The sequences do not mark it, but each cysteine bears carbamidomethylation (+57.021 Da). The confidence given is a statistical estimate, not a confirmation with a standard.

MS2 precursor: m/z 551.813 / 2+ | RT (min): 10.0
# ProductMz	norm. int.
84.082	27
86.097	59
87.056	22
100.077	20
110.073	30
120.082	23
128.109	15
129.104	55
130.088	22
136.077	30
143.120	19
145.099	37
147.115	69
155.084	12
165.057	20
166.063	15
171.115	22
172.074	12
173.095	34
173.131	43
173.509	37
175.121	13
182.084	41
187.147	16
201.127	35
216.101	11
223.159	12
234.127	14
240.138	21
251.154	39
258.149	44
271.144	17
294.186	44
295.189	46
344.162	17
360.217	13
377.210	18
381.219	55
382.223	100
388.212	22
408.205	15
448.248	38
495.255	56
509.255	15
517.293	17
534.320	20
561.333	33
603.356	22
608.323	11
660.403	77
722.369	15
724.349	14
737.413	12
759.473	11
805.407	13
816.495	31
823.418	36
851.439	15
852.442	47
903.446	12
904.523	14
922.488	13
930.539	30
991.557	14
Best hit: ATNGVVIATEK [99%]
Chemical formula: C47H83N13O17; Calculated monoisotopic mass: 1101.6030 Da; Explained intensity: 37%; Protein: Proteasome subunit alpha type-2 (PRE8, P23639); Position in protein: 39-49; Species: Saccharomyces cerevisiae; Order not fixed by the main ion series: A1-T2, T9-E10
Ions assigned: 147.115 is y1 | 377.210 is y3 | 448.248 is y4 | 561.333 is y5 | 660.403 is y6 | 759.473 is y7 | 816.495 is y8 | 930.539 is y9 | 173.095 is b2 | 344.162 is b4 | 129.104 is y1-H2O | 130.088 is y1-NH3 | 258.149 is y2-H2O | 155.084 is b2-H2O | 145.099 is a2 | 271.144 is internal NGV | 84.082 is immonium K-NH3 | 86.097 is immonium L/I | 87.056 is immonium N

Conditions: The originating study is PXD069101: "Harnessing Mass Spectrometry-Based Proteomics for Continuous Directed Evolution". Species of origin: Saccharomyces cerevisiae. Experimental condition: method: nano C18 LC, Orbitrap Fusion DDA, label-free. Peptides were generated by digestion with trypsin. Frag. method: HCD.